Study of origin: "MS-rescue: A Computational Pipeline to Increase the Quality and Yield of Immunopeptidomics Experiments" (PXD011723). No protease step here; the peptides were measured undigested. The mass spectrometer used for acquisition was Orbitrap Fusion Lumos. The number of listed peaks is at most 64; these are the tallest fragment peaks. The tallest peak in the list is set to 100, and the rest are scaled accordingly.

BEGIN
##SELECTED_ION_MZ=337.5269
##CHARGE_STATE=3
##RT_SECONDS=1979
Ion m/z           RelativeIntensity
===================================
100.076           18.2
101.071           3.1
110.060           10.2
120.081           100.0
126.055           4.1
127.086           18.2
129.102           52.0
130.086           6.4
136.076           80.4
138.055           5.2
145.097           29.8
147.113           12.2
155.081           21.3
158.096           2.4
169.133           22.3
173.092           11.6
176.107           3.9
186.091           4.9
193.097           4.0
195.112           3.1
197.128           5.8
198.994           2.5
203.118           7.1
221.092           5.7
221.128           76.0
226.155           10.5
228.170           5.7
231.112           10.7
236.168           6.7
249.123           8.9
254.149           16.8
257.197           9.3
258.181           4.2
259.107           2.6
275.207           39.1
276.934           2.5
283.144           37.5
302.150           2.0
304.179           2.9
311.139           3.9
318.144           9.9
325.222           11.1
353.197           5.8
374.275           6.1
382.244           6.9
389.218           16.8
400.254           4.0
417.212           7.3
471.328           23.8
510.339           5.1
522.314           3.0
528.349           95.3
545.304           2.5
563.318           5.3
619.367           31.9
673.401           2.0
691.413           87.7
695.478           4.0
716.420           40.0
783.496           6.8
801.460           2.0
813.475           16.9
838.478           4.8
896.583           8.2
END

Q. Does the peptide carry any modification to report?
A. None.

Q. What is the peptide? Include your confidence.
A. ATFYGPVKK
Assignment confidence: 99%
Also possible: n/a

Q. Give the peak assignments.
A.
120.081,imm F
129.102,y(1)-H2O+
130.086,y(1)-NH3+
136.076,imm Y
145.097,a(2)+
147.113,y(1)+
155.081,b(2)-H2O+
173.092,b(2)+
193.097,internal-YG-CO
221.092,internal-YG
221.128,internal-TF-CO
228.170,internal-VK
231.112,internal-TF-H2O
236.168,y(4)++
249.123,internal-TF
254.149,internal-GPV
257.197,y(2)-H2O+
258.181,y(2)-NH3+
275.207,y(2)+
283.144,internal-FY-CO
302.150,b(3)-H2O+
311.139,internal-FY
318.144,internal-YGP
325.222,internal-PVK
374.275,y(3)+
382.244,internal-GPVK
417.212,internal-YGPV
471.328,y(4)+
528.349,y(5)+
691.413,y(6)+
838.478,y(7)+
Probable second peptide in the scan: VPPPPHRPL, 3+, precursor 337.20. Ions: b(2)+ 197.128, y(4)+ 522.314, y(5)+ 619.367, y(6)+ 716.420, y(7)+ 813.475